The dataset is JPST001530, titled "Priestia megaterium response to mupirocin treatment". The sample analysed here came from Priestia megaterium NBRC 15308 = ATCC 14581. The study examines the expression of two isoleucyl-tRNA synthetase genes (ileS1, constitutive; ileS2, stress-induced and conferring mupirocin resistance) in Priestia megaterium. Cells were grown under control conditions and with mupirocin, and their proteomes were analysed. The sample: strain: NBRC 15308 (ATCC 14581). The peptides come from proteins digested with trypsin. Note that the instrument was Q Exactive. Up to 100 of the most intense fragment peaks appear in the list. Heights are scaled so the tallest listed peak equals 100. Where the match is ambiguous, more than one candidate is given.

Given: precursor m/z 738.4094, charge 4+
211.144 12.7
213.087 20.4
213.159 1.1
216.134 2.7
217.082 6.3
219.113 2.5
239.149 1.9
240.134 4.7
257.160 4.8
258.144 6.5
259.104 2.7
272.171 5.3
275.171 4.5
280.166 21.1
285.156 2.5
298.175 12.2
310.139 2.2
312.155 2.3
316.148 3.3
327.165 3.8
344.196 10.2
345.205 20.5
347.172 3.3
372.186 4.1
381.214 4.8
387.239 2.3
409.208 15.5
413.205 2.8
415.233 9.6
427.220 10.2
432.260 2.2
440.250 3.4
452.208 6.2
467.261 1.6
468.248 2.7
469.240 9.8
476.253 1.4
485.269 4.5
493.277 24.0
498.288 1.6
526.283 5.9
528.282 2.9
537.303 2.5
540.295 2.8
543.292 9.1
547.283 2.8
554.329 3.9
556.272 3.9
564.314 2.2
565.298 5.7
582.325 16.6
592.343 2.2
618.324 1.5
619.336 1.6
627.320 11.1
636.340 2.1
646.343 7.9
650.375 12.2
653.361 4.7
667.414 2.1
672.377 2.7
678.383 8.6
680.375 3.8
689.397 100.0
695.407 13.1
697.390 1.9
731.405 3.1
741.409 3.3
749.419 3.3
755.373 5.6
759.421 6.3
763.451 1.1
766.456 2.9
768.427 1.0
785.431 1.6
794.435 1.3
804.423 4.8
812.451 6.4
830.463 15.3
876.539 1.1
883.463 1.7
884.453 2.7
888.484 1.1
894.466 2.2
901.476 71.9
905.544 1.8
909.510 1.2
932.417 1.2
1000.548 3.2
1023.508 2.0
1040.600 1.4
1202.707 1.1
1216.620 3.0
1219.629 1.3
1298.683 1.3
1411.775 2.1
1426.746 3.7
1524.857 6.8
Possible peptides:
1) SKETTVLAPLSGNILPISEVPDPVFAQK: 99%
Chemical formula: C134H220N32O42 | Precursor mass error: +0.7 ppm | Explained intensity: 77% | Cleavages seen: 18 of 27 | Protein's organism: Priestia megaterium | Precursor neutral mass: 2949.608 Da | Order not fixed by the main ion series: S1-K2, E3-V6, P9-L10, G12-N13, P16-I17, F25-A26, Q27-K28
Peak annotations: 211.144 int(PL) | 213.087 int(PD) | 213.159 int(VL) | 216.134 b2 | 217.082 int(SE) | 219.113 int(FA) | 257.160 y2-H2O | 258.144 y2-NH3 | 259.104 int(SGN) | 275.171 y2 | 280.166 int(PLS-H2O) | 285.156 int(GNI) | 298.175 int(PLS) | 310.139 int(PDP) | 312.155 int(VPD) | 316.148 int(SEV) | 327.165 b3-H2O | 344.196 int(PVF) | 345.205 y6++ | 347.172 int(FAQ) | 372.186 int(LSGN) | 409.208 int(VPDP) | 413.205 int(SEVP) | 415.233 int(PVFA) | 427.220 int(PISE) | 469.240 int(PLSGN) | 476.253 y4-NH3 | 493.277 y4 | 526.283 int(PISEV) | 543.292 int(PVFAQ) | 564.314 b11++ | 565.298 y10++ | 582.325 int(PLSGNI) | 592.343 y5 | 646.343 b6 | 672.377 y6-NH3 | 689.397 y6 | 697.390 b14-H2O++ | 741.409 b7-H2O | 759.421 b7 | 804.423 y7 | 812.451 b8-H2O | 830.463 b8 | 883.463 y8-H2O | 884.453 y8-NH3 | 901.476 y8 | 909.510 b9-H2O | 1000.548 y9 | 1040.600 b10 | 1216.620 y11 | 1298.683 b13 | 1411.775 b14 | 1426.746 y13 | 1524.857 b15